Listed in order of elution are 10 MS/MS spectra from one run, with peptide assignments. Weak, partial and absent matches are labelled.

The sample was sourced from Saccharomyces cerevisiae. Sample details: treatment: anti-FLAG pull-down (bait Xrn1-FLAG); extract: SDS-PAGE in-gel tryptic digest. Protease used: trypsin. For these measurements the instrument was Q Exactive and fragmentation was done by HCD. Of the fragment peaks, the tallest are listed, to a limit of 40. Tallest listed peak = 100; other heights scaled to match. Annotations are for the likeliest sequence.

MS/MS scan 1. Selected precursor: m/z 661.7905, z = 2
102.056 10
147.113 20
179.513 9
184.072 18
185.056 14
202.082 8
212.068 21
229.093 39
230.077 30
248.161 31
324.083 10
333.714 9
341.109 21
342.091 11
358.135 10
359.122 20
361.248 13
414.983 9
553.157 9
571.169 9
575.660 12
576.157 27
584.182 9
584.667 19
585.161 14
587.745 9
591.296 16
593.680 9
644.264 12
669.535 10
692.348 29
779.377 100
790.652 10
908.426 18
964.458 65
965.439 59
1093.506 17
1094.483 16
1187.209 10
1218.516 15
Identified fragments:
102.06 immonium E
147.11 y1
212.07 b2-NH3
229.09 b2
248.16 y2
341.11 b3-NH3
358.14 b3
361.25 y3
591.30 y5
692.35 y6
779.38 y7
908.43 y8
965.44 y9
1094.48 y10
Hits: {"NNEGQ[Deamidated]STDDITK": "95%"}
Intensity explained: 51%; Backbone bonds with an ion: 9 of 11; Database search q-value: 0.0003; Neutral mass: 1321.566 Da; Order not shown by the fragments: none

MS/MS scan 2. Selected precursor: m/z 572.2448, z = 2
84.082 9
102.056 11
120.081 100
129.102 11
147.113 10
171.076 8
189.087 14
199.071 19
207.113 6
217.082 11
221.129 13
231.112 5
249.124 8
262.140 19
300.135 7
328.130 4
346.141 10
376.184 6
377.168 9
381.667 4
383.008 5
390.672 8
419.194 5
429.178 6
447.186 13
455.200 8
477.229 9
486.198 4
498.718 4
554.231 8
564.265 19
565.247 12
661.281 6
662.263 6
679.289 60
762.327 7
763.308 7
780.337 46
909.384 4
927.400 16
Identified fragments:
84.08 immonium K-NH3
102.06 a1
120.08 immonium F
129.10 y1-H2O
147.11 y1
189.09 a2
199.07 b2-H2O
217.08 b2
221.13 int(FT-CO)
231.11 int(FT-H2O)
249.12 int(FT)
262.14 y2
346.14 b3-H2O
377.17 y3
381.67 y7-H2O++
390.67 y7++
447.19 b4-H2O
455.20 y8-H2O++
498.72 y9-H2O++
565.25 y5
661.28 y6-H2O
662.26 y6-NH3
679.29 y6
762.33 y7-H2O
763.31 y7-NH3
780.34 y7
927.40 y8
Hits: {"ESFTNSTN[Deamidated]DK": "45%", "ESFTN[Deamidated]STNDK": "45%"}
Neutral mass: 1142.475 Da

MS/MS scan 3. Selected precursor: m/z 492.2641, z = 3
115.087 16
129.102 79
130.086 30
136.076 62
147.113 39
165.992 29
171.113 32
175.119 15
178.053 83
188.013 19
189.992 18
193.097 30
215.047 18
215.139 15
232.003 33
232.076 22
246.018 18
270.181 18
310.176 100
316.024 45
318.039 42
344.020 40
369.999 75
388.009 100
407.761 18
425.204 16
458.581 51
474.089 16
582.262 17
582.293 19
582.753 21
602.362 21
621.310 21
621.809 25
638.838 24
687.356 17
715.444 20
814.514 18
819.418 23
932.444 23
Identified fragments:
171.11 a2
175.12 y1
458.58 y12+++
582.29 y10++
638.84 y11++
687.36 y12++
819.42 y7
Hits: {"TPLTDKTTDEVVR": "85%", "none of these": "15%"}
Intensity explained: 14%; Backbone bonds with an ion: 5 of 12; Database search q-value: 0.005; Neutral mass: 1473.770 Da; Termini: one end was not made by the enzyme; Order not shown by the fragments: T4-K6, T7-V12

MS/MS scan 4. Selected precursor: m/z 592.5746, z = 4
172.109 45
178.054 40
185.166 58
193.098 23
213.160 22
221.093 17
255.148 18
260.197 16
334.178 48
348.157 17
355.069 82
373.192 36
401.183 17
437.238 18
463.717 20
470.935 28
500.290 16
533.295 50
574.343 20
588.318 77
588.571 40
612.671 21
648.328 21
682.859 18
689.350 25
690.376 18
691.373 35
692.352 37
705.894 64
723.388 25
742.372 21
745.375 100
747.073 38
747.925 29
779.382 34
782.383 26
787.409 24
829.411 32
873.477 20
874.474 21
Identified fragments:
185.17 int(VI-CO)
213.16 int(VI)
373.19 y7++
437.24 y8++
470.94 y13+++
533.30 y5
588.32 prec-NH3++++
588.57 prec-NH3++++ isotope
648.33 y6
682.86 b13-NH3++
690.38 y19+++
691.37 b13++
705.89 y13++
723.39 y20+++
742.37 b7
745.38 y7
747.07 y21+++
747.93 b14++
829.41 b8
873.48 y8
874.47 y8 isotope
Hits: {"KAVEEANSKPVEVIKPN[Deamidated]GLSEK": "98%"}
Intensity explained: 58%; Backbone bonds with an ion: 11 of 21; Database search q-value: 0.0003; Neutral mass: 2366.269 Da; Order not shown by the fragments: E4-N7, P10-V13, G18-K22

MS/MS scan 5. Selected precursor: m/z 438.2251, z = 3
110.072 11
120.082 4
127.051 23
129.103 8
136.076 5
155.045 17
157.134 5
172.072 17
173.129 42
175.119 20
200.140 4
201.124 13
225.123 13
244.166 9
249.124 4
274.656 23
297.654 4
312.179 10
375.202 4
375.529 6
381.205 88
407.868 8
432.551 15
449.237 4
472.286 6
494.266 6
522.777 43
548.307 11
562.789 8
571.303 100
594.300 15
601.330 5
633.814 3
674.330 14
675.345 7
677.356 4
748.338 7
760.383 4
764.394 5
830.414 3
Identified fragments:
110.07 immonium H
155.05 b2-NH3
172.07 b2
175.12 y1
225.12 y3++
274.66 y4++
312.18 y2
381.21 y10+++
432.55 prec-NH3+++
449.24 y3
494.27 y8++
522.78 y9++
548.31 y4
562.79 y10-NH3++
571.30 y10++
594.30 int(PGARPD)
748.34 b8-NH3
760.38 y6
Hits: {"GNPGARPDVHHR": "99%"}
Intensity explained: 69%; Backbone bonds with an ion: 8 of 11; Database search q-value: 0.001; Neutral mass: 1311.653 Da; Termini: one end was not made by the enzyme; Order not shown by the fragments: G1-N2, A5-R6, P7-D8

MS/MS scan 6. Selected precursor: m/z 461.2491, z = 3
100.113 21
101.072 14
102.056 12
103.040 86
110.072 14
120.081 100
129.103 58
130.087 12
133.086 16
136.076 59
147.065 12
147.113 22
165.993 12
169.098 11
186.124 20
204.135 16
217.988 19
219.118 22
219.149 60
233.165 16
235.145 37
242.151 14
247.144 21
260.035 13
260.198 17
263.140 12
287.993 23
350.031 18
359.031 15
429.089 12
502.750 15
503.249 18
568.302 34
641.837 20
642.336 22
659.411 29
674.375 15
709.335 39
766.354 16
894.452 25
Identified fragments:
101.07 immonium Q
120.08 immonium F
129.10 y1-H2O
130.09 y1-NH3
136.08 immonium Y
147.11 y1
186.12 y2-H2O
204.14 y2
219.15 a2
242.15 int(LQ)
247.14 b2
503.25 y8-NH3++
568.30 y9++
641.84 y10++
642.34 y10++ isotope
709.34 y6
894.45 y7
Hits: {"VFLQK[Carbamidomethyl]PYNMGK": "70%", "none of these": "30%"}
Neutral mass: 1380.725 Da

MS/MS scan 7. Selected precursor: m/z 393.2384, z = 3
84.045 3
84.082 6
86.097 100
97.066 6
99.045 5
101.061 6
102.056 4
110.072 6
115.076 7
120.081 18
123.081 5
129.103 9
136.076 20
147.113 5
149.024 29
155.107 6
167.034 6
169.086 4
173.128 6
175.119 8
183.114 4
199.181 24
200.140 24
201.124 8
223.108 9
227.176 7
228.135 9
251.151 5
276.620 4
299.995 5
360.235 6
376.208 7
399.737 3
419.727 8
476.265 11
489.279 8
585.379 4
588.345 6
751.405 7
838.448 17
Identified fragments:
84.05 immonium E-H2O
86.10 immonium L/I
102.06 immonium E
136.08 immonium Y
173.13 int(LS-CO)
175.12 y1
183.11 int(LS-H2O)
199.18 a2
201.12 int(LS)
227.18 b2
360.24 y2
376.21 y5++
419.73 y6++
476.27 y7++
489.28 y3
588.35 y4
751.41 y5
838.45 y6
Hits: {"ILLSYVEK[Carbamidomethyl]R": "75%", "none of these": "25%"}
Neutral mass: 1176.693 Da

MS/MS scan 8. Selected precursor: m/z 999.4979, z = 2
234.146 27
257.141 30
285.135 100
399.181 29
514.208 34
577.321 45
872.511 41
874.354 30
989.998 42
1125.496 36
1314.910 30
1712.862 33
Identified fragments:
234.15 y2
257.14 a2
285.14 b2
399.18 b3
514.21 b4
577.32 y5
872.51 y8
874.35 b7-NH3
990.00 prec-H2O++
1125.50 b9
1712.86 y15
Hits: {"HFNDFETPHPVVTIESK with an M+1 precursor": "90%"}
Intensity explained: 94%; Backbone bonds with an ion: 6 of 16; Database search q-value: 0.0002; Neutral mass: 1996.981 Da (M+1 peak); Order not shown by the fragments: H1-F2, F5-H9, P10-V12, T13-E15, S16-K17

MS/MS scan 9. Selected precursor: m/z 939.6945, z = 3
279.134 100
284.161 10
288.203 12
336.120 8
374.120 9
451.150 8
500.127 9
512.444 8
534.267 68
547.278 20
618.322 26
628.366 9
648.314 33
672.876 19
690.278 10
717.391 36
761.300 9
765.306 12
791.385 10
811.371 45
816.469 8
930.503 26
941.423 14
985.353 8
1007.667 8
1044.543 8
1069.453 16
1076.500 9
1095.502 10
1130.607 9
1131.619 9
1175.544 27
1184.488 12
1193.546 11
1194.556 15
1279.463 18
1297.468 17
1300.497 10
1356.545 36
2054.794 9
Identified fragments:
336.12 int(YGD)
374.12 b3
451.15 int(YGDD)
534.27 y4
648.31 y5
811.37 y6
1069.45 y8
1184.49 y9
1279.46 b11-H2O
1297.47 b11
1356.55 y11
Hits: {"EEDYKDDEGSEYGDDEEYNPFDR with an M+1 precursor": "90%"}
Intensity explained: 36%; Backbone bonds with an ion: 8 of 22; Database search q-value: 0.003; Neutral mass: 2816.062 Da (M+1 peak); Order not shown by the fragments: E1-D3, Y4-E11, G13-D14, P20-R23

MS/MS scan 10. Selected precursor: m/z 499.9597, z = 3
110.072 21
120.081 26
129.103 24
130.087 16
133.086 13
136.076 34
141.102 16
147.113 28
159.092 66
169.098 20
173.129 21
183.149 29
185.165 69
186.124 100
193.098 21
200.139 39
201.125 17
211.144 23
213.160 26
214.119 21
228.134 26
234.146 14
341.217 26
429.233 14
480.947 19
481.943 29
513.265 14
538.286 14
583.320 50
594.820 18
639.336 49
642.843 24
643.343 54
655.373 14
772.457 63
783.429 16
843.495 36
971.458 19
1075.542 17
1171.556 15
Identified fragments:
129.10 y1-H2O
130.09 y1-NH3
147.11 y1
200.14 a2
228.13 b2
341.22 b3
655.37 b6
772.46 y7
843.50 y8
Hits: {"NLISQVAN[Deamidated]GQVLIK": "75%", "NLISQVANGQ[Deamidated]VLIK": "5%", "none of these": "20%"}
Neutral mass: 1496.857 Da